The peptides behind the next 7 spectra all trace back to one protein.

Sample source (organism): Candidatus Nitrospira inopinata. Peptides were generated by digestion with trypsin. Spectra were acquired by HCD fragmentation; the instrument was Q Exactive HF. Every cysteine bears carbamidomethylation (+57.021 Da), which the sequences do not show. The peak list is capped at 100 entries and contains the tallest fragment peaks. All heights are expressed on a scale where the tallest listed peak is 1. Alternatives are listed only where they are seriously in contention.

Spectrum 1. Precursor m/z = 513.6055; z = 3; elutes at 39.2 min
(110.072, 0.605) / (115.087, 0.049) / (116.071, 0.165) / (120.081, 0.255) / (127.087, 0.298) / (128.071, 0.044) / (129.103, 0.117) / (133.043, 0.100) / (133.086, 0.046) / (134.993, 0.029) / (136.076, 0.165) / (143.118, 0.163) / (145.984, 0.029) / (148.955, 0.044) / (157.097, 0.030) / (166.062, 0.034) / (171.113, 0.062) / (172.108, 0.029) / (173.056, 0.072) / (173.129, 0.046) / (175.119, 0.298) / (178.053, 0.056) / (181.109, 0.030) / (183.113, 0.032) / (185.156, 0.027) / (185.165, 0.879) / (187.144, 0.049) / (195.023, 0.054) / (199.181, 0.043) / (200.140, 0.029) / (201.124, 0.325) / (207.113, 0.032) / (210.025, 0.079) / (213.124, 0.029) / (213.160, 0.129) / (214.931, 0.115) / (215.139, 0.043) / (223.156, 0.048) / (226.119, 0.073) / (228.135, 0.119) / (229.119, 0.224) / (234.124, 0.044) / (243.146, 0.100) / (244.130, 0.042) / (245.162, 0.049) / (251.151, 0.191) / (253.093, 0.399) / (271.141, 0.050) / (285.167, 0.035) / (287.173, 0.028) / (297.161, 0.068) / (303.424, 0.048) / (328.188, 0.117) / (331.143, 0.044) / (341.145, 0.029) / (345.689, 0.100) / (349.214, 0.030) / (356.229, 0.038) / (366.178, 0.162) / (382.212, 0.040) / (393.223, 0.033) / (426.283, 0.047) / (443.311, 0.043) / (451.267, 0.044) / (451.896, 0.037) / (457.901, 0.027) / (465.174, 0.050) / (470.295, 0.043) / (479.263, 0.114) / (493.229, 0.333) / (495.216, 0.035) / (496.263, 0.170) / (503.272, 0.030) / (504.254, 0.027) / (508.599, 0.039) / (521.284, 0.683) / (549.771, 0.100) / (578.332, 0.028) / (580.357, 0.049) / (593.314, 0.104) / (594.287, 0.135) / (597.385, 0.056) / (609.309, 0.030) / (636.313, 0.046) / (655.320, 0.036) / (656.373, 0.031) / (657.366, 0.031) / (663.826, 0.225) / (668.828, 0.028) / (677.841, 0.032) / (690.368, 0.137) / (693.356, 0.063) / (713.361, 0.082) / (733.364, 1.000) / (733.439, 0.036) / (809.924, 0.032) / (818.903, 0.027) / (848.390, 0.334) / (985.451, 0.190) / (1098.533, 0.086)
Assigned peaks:
393.223  y3+ +RFA
521.284  y4+ +Q
636.313  y5+ +D
733.364  y6+ +P
848.390  y7+ +D
985.451  y8+ +H
493.229  y8++
1098.533  y9+ +L
549.771  y9++
663.826  y11++ +DI
713.361  y12++ +V
213.160  b2+ +LV
328.188  b3+ +D
503.272  y4-H2O+
504.254  y4-NH3+
655.320  y11-NH3++
185.165  a2+
201.124  internal DI-CO
223.156  internal LH-CO
229.119  internal DI
251.151  internal LH
253.093  internal HD
285.167  internal QR
341.145  internal PDQ
366.178  internal LHD
465.174  internal HDPD
479.263  internal DILH
110.072  Imm-H
120.081  Imm-F
Candidate: LVDILHDPDQRFA (confidence 99%)

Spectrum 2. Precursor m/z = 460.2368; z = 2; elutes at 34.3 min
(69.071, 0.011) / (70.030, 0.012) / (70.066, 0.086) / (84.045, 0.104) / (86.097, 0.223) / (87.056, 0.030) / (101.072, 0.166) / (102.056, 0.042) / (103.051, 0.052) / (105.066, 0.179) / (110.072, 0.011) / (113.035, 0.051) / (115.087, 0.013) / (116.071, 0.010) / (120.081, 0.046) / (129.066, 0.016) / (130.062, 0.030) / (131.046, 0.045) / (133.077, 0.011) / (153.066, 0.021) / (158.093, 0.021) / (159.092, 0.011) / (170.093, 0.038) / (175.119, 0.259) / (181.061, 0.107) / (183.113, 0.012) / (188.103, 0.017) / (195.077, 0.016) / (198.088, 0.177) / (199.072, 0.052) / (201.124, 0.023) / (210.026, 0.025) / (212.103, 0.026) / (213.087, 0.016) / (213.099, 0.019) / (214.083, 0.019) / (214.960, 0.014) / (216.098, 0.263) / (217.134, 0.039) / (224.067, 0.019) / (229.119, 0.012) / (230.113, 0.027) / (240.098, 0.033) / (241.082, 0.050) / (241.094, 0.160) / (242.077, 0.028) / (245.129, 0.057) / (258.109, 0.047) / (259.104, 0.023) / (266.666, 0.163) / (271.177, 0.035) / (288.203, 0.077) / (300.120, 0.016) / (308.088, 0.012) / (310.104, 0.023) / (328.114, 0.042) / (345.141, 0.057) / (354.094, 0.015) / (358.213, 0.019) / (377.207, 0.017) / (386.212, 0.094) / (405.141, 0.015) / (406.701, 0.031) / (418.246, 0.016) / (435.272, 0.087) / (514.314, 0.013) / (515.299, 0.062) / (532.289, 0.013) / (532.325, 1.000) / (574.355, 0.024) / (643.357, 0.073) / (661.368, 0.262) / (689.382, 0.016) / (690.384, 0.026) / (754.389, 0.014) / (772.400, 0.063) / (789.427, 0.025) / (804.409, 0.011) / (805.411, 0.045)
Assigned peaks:
175.119  y1+ +R
288.203  y2+ +L
435.272  y3+ +F
532.325  y4+ +P
266.666  y4++
661.368  y5+ +E
789.427  y6+ +Q
131.046  b1+ +[Carbamyl]-S
259.104  b2+ +Q
158.093  y1-NH3+
271.177  y2-NH3+
418.246  y3-NH3+
514.314  y4-H2O+
515.299  y4-NH3+
643.357  y5-H2O+
772.400  y6-NH3+
386.212  y6-H2O++
241.094  b2-H2O+
242.077  b2-NH3+
103.051  a1+
217.134  internal PF-CO
230.113  internal QE-CO
240.098  internal QE-H2O
245.129  internal PF
258.109  internal QE
358.213  internal PFL
70.066  Imm-P
84.045  Imm-E-H2O
86.097  Imm-L/I
101.072  Imm-Q
102.056  Imm-E
120.081  Imm-F
Candidate: [Carbamyl]-SQEPFLR (confidence 90%)

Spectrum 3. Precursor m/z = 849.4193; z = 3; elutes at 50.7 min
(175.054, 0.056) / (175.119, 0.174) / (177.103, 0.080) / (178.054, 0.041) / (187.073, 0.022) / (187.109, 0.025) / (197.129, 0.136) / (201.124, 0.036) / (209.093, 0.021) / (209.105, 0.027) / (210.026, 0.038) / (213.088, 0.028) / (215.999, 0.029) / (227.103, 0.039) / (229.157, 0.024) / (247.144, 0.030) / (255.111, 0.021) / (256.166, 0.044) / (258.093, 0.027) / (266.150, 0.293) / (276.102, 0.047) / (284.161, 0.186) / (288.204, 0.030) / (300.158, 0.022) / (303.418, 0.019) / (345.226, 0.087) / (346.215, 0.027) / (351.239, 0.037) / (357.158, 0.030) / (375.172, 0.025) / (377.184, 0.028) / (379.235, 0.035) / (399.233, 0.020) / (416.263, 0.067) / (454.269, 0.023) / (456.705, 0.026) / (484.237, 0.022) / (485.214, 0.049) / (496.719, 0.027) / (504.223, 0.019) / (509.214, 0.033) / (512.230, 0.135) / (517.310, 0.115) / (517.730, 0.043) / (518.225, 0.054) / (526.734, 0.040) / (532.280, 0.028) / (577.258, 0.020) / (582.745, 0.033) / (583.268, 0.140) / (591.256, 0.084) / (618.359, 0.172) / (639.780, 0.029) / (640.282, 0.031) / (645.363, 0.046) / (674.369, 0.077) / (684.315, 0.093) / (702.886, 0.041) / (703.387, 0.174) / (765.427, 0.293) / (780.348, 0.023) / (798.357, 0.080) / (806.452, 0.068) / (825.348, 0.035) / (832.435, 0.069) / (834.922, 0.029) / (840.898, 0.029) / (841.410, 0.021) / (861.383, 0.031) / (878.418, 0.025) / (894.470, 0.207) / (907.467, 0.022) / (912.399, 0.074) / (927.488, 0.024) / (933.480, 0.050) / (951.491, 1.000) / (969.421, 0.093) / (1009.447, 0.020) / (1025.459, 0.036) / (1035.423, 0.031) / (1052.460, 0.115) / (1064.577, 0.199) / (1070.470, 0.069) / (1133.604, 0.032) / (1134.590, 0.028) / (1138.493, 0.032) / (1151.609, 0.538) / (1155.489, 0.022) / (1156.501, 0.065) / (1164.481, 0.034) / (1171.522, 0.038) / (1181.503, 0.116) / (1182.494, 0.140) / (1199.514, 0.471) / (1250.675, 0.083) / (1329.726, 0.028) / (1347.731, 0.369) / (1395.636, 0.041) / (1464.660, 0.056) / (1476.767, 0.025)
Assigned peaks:
175.119  y1+ +R
288.204  y2+ +I
345.226  y3+ +G
416.263  y4+ +A
517.310  y5+ +T
618.359  y6+ +T
765.427  y7+ +F
894.470  y8+ +E
951.491  y9+ +G
1064.577  y10+ +I
1151.609  y11+ +S
1250.675  y12+ +V
1347.731  y13+ +P
674.369  y13++
1476.767  y14+ +E
175.054  b1+ +[Carbamyl]-M
276.102  b2+ +T
375.172  b3+ +V
512.230  b4+ +H
583.268  b5+ +A
684.315  b6+ +T
798.357  b7+ +N
912.399  b8+ +N
456.705  b8++
969.421  b9+ +G
485.214  b9++
1070.470  b10+ +T
1199.514  b11+ +E
1395.636  b13+ +PV
399.233  y4-NH3+
933.480  y9-H2O+
1133.604  y11-H2O+
1134.590  y11-NH3+
1329.726  y13-H2O+
258.093  b2-H2O+
357.158  b3-H2O+
780.348  b7-H2O+
1052.460  b10-H2O+
526.734  b10-H2O++
1181.503  b11-H2O+
1182.494  b11-NH3+
591.256  b11-H2O++
639.780  b12-H2O++
1464.660  b14-H2O+
484.237  a4+
1171.522  a11+
187.073  internal GE
187.109  internal VS
197.129  internal PV
201.124  internal TV
209.093  internal EP-H2O
209.105  internal HA
227.103  internal EP
266.150  internal PVS-H2O
284.161  internal PVS
300.158  internal IGE
454.269  internal PVSIG
640.282  b12-H2O++ 13C
Candidate: [Carbamyl]-MTVHATNNGTEPVSIGEFTTAGIR (confidence 90%)

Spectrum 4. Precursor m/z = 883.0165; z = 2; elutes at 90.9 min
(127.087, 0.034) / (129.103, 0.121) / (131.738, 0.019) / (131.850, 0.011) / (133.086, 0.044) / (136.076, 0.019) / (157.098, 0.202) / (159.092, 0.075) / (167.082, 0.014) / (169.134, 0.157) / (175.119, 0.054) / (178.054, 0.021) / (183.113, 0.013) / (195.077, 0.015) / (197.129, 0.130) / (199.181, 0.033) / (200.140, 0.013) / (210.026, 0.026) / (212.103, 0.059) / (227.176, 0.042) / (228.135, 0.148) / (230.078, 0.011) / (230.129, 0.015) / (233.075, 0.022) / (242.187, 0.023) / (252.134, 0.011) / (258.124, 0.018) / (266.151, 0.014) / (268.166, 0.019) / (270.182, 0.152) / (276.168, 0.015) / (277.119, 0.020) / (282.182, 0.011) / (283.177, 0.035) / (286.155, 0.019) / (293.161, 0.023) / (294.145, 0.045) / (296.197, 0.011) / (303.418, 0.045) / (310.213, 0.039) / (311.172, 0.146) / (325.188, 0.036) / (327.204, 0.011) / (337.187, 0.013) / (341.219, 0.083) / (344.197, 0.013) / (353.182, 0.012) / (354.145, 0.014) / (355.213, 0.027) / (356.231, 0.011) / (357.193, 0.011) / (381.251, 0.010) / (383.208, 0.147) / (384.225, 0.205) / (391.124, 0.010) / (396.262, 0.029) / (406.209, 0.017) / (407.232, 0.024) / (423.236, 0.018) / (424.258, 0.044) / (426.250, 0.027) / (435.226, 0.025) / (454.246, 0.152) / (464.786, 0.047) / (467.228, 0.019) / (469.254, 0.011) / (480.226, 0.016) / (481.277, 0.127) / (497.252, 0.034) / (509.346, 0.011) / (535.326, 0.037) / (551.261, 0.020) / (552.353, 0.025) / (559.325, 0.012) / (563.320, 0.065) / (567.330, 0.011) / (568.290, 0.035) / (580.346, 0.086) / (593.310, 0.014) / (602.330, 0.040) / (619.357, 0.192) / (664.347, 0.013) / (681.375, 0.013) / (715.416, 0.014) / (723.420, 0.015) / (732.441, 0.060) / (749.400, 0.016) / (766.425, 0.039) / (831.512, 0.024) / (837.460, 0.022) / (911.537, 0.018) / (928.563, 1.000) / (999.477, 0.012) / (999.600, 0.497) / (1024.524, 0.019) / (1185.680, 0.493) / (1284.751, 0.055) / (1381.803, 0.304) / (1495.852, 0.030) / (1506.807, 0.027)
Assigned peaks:
175.119  y1+ +R
276.168  y2+ +T
423.236  y3+ +F
619.357  y5+ +PV
732.441  y6+ +L
831.512  y7+ +V
928.563  y8+ +P
464.786  y8++
999.600  y9+ +A
1185.680  y10+ +W
1284.751  y11+ +V
1381.803  y12+ +P
1495.852  y13+ +N
157.098  b1+ +[Carbamyl]-L
270.182  b2+ +I
384.225  b3+ +N
481.277  b4+ +P
580.346  b5+ +V
766.425  b6+ +W
837.460  b7+ +A
406.209  y3-NH3+
602.330  y5-NH3+
715.416  y6-NH3+
911.537  y8-NH3+
563.320  b5-NH3+
749.400  b6-NH3+
129.103  a1+
242.187  a2+
356.231  a3+
552.353  a5+
169.134  internal PV-CO
197.129  internal PV
200.140  internal IN-CO
212.103  internal NP
228.135  internal IN
230.129  internal WA-CO
258.124  internal WA
268.166  internal APV
286.155  internal VW
310.213  internal PVL
311.172  internal NPV
325.188  internal INP
344.197  internal PVF
357.193  internal VWA
381.251  internal APVL
383.208  internal PVW
424.258  internal INPV
454.246  internal PVWA
497.252  internal NPVW
159.092  Imm-W
Candidate: [Carbamyl]-LINPVWAPVLPVFTR (confidence 90%)

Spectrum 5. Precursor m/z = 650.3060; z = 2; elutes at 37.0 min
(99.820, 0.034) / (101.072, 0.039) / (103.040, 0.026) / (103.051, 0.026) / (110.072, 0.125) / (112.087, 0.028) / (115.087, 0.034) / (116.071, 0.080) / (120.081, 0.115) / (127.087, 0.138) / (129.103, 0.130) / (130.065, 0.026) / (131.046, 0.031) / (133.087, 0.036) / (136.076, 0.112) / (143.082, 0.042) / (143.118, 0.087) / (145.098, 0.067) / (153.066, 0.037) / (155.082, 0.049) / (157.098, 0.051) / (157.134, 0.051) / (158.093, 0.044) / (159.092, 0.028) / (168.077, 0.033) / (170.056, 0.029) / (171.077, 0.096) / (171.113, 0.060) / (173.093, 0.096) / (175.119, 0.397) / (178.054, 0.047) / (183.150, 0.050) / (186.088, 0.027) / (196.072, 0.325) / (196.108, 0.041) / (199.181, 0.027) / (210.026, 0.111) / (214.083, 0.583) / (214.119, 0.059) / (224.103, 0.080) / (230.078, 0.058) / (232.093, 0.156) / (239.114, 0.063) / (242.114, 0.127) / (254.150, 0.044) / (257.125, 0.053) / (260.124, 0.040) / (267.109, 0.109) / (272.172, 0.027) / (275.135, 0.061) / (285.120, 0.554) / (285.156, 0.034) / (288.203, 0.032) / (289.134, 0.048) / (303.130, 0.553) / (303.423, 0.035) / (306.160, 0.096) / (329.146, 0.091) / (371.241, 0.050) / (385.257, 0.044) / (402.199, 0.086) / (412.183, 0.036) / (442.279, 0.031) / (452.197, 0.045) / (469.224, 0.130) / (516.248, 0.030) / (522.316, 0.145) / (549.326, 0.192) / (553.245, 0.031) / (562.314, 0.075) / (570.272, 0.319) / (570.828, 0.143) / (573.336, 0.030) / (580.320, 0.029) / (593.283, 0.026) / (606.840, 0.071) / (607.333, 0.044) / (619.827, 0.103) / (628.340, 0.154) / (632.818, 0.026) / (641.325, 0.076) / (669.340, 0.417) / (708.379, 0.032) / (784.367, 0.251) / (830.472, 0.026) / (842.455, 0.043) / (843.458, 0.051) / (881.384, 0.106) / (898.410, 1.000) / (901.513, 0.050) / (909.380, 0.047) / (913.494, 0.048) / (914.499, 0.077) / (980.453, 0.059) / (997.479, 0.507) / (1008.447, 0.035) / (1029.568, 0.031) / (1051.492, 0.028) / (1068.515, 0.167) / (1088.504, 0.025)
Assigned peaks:
175.119  y1+ +R
306.160  y2+ +M
469.224  y3+ +Y
570.272  y4+ +T
669.340  y5+ +V
784.367  y6+ +D
898.410  y7+ +N
997.479  y8+ +V
1068.515  y9+ +A
131.046  b1+ +[Carbamyl]-S
232.093  b2+ +T
303.130  b3+ +A
402.199  b4+ +V
158.093  y1-NH3+
289.134  y2-NH3+
452.197  y3-NH3+
553.245  y4-NH3+
881.384  y7-NH3+
980.453  y8-NH3+
1051.492  y9-NH3+
214.083  b2-H2O+
285.120  b3-H2O+
103.051  a1+
275.135  a3+
143.118  internal AV-CO
145.098  internal TA-CO
155.082  internal TA-H2O
171.113  internal AV
173.093  internal TA
214.119  internal VN
230.078  internal ND
285.156  internal AVN
329.146  internal VND
112.087  Imm-R-NH3
136.076  Imm-Y
Candidate: [Carbamyl]-STAVNDVTYMR (confidence 90%)

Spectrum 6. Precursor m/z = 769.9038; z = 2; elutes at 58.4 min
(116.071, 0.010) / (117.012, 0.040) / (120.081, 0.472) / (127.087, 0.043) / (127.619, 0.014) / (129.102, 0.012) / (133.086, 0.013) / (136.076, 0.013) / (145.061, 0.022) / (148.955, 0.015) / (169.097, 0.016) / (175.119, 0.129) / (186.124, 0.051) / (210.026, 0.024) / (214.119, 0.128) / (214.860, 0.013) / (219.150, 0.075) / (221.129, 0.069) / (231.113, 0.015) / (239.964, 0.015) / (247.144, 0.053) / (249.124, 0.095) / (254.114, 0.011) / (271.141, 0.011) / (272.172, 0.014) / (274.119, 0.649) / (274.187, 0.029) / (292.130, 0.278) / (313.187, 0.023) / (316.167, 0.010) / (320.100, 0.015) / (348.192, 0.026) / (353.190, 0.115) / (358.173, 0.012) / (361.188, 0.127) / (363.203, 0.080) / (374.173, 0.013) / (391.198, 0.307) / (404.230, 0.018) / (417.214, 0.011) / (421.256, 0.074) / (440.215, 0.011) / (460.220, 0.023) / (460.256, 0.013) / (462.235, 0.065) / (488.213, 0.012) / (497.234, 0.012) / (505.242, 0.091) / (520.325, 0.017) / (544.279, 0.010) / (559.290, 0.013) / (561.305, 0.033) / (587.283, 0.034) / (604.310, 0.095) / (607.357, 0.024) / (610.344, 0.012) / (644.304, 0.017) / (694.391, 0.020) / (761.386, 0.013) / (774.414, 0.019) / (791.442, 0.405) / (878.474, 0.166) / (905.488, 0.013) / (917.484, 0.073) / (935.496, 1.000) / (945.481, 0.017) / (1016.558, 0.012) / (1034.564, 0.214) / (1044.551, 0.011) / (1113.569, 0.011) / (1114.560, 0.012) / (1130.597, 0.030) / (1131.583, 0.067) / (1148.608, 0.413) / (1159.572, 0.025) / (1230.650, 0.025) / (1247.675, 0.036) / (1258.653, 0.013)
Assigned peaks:
175.119  y1+ +R
274.187  y2+ +V
421.256  y3+ +F
520.325  y4+ +V
607.357  y5+ +S
694.391  y6+ +S
791.442  y7+ +P
878.474  y8+ +S
935.496  y9+ +G
1034.564  y10+ +V
1148.608  y11+ +N
1247.675  y12+ +V
145.061  b1+ +[Carbamyl]-T
292.130  b2+ +F
391.198  b3+ +V
505.242  b4+ +N
604.310  b5+ +V
404.230  y3-NH3+
774.414  y7-NH3+
917.484  y9-H2O+
1016.558  y10-H2O+
1130.597  y11-H2O+
1131.583  y11-NH3+
1230.650  y12-NH3+
274.119  b2-H2O+
488.213  b4-NH3+
587.283  b5-NH3+
644.304  b6-NH3+
363.203  a3+
761.386  precursor-NH3++
186.124  internal VN-CO
214.119  internal VN
219.150  internal FV-CO
247.144  internal FV
271.141  internal NVG
313.187  internal VNV
358.173  internal NVGS
361.188  internal FVN
460.256  internal FVNV
120.081  Imm-F
Candidate: [Carbamyl]-TFVNVGSPSSVFVR (confidence 85%)

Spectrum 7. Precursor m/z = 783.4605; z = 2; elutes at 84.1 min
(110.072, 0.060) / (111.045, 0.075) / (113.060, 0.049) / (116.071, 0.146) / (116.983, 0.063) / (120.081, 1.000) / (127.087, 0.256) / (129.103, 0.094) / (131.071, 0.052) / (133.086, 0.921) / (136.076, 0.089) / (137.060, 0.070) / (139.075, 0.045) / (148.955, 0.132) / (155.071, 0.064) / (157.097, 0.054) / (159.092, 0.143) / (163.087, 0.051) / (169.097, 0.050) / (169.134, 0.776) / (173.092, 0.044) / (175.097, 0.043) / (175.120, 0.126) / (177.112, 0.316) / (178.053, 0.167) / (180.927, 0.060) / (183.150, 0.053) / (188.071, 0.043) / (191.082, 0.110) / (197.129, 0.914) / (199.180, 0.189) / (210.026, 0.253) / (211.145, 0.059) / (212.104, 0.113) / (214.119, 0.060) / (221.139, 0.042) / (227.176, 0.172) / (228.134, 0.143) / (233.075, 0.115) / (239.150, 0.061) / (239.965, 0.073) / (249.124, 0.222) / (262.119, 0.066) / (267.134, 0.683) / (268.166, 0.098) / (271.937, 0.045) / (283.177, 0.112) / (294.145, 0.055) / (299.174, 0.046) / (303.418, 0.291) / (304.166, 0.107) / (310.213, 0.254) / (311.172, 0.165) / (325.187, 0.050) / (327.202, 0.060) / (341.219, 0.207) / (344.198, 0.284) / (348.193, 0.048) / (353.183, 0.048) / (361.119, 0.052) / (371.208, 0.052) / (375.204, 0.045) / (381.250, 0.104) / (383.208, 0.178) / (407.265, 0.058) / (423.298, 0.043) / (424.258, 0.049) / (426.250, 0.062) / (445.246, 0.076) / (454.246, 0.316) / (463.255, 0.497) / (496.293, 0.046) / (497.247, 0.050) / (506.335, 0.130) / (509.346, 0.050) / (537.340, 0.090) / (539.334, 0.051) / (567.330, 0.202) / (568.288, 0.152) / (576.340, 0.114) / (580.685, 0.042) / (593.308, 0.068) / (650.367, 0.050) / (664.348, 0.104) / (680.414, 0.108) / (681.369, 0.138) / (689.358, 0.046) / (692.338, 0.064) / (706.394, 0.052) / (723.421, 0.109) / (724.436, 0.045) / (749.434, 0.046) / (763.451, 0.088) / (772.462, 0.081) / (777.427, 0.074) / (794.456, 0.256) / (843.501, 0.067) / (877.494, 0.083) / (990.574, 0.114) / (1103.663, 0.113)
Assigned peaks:
267.134  y2+ +FT
463.255  y4+ +PV
576.340  y5+ +L
772.462  y7+ +PV
843.501  y8+ +A
227.176  b2+ +LI
341.219  b3+ +N
537.340  b5+ +PV
723.421  b6+ +W
794.456  b7+ +A
990.574  b9+ +PV
1103.663  b10+ +L
249.124  y2-H2O+
348.193  y3-H2O+
445.246  y4-H2O+
706.394  b6-NH3+
777.427  b7-NH3+
199.180  a2+
509.346  a5+
268.166  internal APV
310.213  internal PVL
311.172  internal NPV
325.187  internal INP
344.198  internal PVF
381.250  internal APVL
383.208  internal PVW
407.265  internal PVLP
424.258  internal INPV
454.246  internal PVWA
506.335  internal PVLPV
650.367  internal PVWAPV
120.081  Imm-F
159.092  Imm-W
Candidate: LINPVWAPVLPVFT (confidence 99%)

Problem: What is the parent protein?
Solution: Ammonia monooxygenase, subunit B (amoB, A0A0S4KWM9).

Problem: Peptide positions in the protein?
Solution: SQEPFLR (38-44), STAVNDVTYMR (59-69), TFVNVGSPSSVFVR (88-101), MTVHATNNGTEPVSIGEFTTAGIR (300-323), LVDILHDPDQRFA (377-389), LINPVWAPVLPVFT (402-415), LINPVWAPVLPVFTR (402-416).

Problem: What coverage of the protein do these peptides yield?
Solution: Coverage = 84/419 residues = 20%.